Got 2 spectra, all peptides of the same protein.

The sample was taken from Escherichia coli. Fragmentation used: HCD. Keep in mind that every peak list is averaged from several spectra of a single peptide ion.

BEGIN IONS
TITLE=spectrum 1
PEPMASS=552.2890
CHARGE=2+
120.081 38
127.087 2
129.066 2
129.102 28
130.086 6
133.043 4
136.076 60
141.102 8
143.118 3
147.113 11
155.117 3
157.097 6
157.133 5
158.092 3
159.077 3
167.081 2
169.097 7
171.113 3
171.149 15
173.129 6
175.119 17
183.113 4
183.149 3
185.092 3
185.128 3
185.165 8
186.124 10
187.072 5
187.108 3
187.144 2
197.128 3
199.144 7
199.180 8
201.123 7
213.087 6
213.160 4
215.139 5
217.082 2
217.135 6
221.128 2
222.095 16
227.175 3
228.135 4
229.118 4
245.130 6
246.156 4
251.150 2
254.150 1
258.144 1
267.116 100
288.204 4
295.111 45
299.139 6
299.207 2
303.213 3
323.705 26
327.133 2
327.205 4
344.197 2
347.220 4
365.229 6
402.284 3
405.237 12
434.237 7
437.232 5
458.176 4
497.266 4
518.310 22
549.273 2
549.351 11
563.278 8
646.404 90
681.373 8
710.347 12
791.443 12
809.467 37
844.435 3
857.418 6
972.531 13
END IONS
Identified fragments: 147.113 is y1 +K; 303.213 is y2 +R; 402.284 is y3 +V; 549.351 is y4 +F; 646.404 is y5 +P; 323.705 is y5^2; 809.467 is y6 +Y; 405.237 is y6^2; 972.531 is y7 +Y; 295.111 is b2 +MY; 458.176 is b3 +Y; 129.102 is y1-18; 130.086 is y1-17; 267.116 is a2; 217.135 is PF-28 internal; 245.130 is PF internal; 299.139 is YY-28 internal; 327.133 is YY internal; 344.197 is PFV internal; 120.081 is imm F; 136.076 is imm Y
Possible peptides:
* MYYPFVRK (confidence 0.99)

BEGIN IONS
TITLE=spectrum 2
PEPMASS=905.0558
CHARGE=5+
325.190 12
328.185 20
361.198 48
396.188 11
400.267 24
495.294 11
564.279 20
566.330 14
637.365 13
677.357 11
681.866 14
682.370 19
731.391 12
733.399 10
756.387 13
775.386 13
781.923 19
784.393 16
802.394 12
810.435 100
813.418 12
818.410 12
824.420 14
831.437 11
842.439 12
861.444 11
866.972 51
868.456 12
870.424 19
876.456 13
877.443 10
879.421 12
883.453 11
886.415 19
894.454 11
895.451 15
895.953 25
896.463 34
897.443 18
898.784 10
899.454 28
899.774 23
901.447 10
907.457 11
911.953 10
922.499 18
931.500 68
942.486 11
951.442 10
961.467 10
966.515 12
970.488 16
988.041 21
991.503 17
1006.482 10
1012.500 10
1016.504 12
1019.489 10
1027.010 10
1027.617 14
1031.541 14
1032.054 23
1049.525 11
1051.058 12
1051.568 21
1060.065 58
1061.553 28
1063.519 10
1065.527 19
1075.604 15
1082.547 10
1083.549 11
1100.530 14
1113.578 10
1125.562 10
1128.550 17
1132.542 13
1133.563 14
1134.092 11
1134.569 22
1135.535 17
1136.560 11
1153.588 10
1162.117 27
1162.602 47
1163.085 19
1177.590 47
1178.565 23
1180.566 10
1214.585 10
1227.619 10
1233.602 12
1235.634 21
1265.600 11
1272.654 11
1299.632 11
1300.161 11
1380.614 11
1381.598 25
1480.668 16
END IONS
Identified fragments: 400.267 is y3 +KPR; 681.866 is y12^2; 731.391 is y13^2 +V; 781.923 is y14^2 +T; 810.435 is y15^2 +G; 866.972 is y16^2 +I; 931.500 is y17^2 +E; 988.041 is y18^2 +I; 1031.541 is y19^2 +S; 1060.065 is y20^2 +G; 1162.117 is y22^2 +GF; 1235.634 is y23^2 +M[+15.9949]; 1299.632 is y25^2 +GA; 966.515 is y28^3 +DAL; 1100.530 is y31^3 +EC[+57.0215]I; 325.190 is b3 +NPL; 495.294 is b5 +GL; 566.330 is b6 +A; 637.365 is b7 +A; 922.499 is b10 +GLD; 870.424 is b17^2; 1128.550 is b23^2; 894.454 is y8-17; 991.503 is y9-17; 1051.058 is y20-18^2; 1051.568 is y20-17^2; 1153.588 is y22-17^2; 677.357 is b8-17; 897.443 is b18-17^2; 1265.600 is b26-17^2; 901.447 is parent-18^5; 682.370 is y12^2+i; 1032.054 is y19^2+i; 1162.602 is y22^2+i; 1163.085 is y22^2+2i
Possible peptides:
* NPLGLAAGLDKDGEC[+57.0215]IDALGAM[+15.9949]GFGSIEIGTVTPRPQPGNDKPR (confidence 0.99)

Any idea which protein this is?
Dihydroorotate dehydrogenase (quinone) (pyrD, P0A7E1).

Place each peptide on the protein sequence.
MYYPFVRK (1-8), NPLGLAAGLDKDGECIDALGAMGFGSIEIGTVTPRPQPGNDKPR (56-99).

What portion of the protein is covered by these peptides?
The sequence coverage is 52 of 336 residues, equal to 15%.